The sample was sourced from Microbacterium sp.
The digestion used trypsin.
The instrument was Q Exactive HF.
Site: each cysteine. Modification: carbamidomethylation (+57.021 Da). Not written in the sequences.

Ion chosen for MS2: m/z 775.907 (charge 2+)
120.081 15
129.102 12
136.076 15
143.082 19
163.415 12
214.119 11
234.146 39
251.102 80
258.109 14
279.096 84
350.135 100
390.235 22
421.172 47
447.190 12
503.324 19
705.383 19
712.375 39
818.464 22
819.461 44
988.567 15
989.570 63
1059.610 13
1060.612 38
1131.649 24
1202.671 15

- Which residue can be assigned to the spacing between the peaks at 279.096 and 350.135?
  The gap is 71.039, which matches alanine (A), residue mass 71.037.

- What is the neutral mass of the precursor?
  It comes to 1549.799 Da, via (m/z − 1.00728) × 2.

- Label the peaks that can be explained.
  * 234.146 = y2 +SK
* 390.235 = y4 +GV
* 503.324 = y5 +L
* 705.383 = y7 +SD
* 818.464 = y8 +L
* 988.567 = y10 +GI
* 1059.610 = y11 +A
* 279.096 = b2 +DY
* 350.135 = b3 +A
* 421.172 = b4 +A
* 129.102 = y1-H2O
* 251.102 = a2
* 143.082 = int. AA
* 214.119 = int. AAA
* 136.076 = Imm-Y

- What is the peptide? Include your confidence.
  DYAAAAGILSDLGVSK
ID confidence: very strong

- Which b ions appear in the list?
  b2, b3 and b4.

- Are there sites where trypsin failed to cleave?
  Zero missed sites.

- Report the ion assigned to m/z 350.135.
  m/z 350.135: b3, the first 3 residues (DYA), charge 1+.

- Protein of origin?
  Bifunctional 3,4-dihydroxy-2-butanone-4-phosphate synthase/GTP cyclohydrolase II (NMQ05_12355, A0ACD4B2Z0, Microbacterium maritypicum), residues 341 to 356; the same sequence is also encoded elsewhere (other genes: 1).